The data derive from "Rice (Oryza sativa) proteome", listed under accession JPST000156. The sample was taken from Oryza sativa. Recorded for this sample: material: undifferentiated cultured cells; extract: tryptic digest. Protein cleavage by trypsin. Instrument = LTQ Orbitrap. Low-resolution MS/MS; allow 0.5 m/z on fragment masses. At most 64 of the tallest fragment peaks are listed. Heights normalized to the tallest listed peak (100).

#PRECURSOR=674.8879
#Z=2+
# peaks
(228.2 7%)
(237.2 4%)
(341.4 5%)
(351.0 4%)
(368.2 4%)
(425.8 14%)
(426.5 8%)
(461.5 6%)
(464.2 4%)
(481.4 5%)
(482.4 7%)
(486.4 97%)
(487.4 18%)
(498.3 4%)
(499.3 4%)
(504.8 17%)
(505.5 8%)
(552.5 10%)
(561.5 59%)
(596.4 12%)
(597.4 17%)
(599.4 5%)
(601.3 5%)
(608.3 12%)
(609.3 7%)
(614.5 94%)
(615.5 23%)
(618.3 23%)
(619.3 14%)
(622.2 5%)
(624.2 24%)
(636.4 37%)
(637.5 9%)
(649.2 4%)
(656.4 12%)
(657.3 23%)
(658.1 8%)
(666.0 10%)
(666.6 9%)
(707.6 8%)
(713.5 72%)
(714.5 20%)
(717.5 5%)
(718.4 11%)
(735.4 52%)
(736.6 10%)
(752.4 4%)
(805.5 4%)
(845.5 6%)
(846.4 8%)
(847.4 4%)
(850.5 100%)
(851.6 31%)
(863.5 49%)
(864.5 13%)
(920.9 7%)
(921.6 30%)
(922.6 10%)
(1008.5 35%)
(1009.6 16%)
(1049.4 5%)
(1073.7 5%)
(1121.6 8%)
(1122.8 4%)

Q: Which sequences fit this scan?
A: LNLSAHVQPITR
Posterior probability: 99%

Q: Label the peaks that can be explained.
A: 228.2 b2, 341.4 b3, 425.8 y7++, 461.5 y8++, 481.4 b5-H2O, 482.4 b5-NH3, 486.4 y4, 487.4 y4 M+1, 499.3 b5, 504.8 y9++, 552.5 y10-H2O++, 561.5 y10++, 596.4 y5-H2O, 597.4 y5-NH3, 614.5 y5, 615.5 y5 M+1, 618.3 b6-H2O, 636.4 b6, 637.5 b6 M+1, 666.0 precursor-H2O++, 713.5 y6, 714.5 y6 M+1, 717.5 b7-H2O, 718.4 b7-NH3, 735.4 b7, 736.6 b7 M+1, 845.5 b8-H2O, 850.5 y7, 851.6 y7 M+1, 863.5 b8, 864.5 b8 M+1, 921.6 y8, 922.6 y8 M+1, 1008.5 y9, 1009.6 y9 M+1, 1073.7 b10, 1121.6 y10, 1122.8 y10 M+1

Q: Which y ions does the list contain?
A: y4, y5, y6, y7, y8, y9 and y10.

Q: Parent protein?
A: RNA helicase (OsJ_05035, B9F1R2), residues 1280 to 1291.

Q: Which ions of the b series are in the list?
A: b2, b3, b5, b6, b7, b8 and b10.